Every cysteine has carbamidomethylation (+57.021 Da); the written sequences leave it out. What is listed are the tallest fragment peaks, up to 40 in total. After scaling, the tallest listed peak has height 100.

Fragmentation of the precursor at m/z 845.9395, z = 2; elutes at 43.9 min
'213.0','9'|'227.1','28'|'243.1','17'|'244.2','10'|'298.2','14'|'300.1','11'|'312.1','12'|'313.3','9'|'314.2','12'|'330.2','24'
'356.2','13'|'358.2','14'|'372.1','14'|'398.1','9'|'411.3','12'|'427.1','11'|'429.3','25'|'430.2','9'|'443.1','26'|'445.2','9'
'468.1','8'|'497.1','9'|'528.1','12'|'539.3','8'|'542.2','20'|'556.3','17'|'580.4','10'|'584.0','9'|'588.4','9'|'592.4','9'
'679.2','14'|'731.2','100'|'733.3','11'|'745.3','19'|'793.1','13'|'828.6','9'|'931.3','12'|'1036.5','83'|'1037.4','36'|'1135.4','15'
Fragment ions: 358.2 = y3+, 429.3 = y4+, 592.4 = y5+, 1036.5 = y9+, 1135.4 = y10+, 227.1 = b2+, 356.2 = b3+, 556.3 = b5+, 411.3 = y4-H2O+, 430.2 = y4+ iso1, 1037.4 = y9+ iso1
Assignment: ILEEAVPAEFYANPK (99%)
Mods: none
Molecular formula: C79H119N17O24
Calculated mass: 1689.8614 Da
Precursor mass error: +1.8 ppm
Intensity explained: 37%
Bonds covered: 7 of 14
Protein match: Glutamine transport ATP-binding protein GlnQ (glnQ, O34677)
Precursor neutral mass: 1689.864 Da
Residues the ladder does not order: E4-A5, P7-F10, N13-K15

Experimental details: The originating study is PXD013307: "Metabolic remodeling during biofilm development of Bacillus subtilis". Material from Bacillus subtilis subsp. subtilis NCIB 3610 = ATCC 6051 = DSM 10 was analysed. Sample details: strain: NCIB 3610; material: pellicle biofilm cells; time: 32 h. Digestion: trypsin. The peptide ions were fragmented by HCD. Fragments were measured at unit resolution, so match them within 0.5 m/z.